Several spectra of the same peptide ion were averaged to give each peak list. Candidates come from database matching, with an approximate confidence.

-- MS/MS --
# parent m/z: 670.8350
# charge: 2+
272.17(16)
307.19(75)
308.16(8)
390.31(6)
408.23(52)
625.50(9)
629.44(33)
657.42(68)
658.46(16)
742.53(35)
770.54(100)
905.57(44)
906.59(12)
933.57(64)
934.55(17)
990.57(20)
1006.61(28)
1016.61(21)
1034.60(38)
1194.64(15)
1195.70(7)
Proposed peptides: {"RDGTNILYTC[+57.0215]K": 0.99}
Formula: C56H93N17O19S | Calculated monoisotopic mass: 1339.6554 Da
Fragment annotation:
307.19	y2
408.23	y3
272.17	b2
657.42	b6
770.54	b7
933.57	b8
1034.60	b9
1194.64	b10
1016.61	b9-H2O
1006.61	a9
658.46	b6 iso1
934.55	b8 iso1
1195.70	b10 iso1

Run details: Origin (species): Zea mays. Method used for fragmentation: HCD. MS2 resolution: low (0.5 m/z tolerance).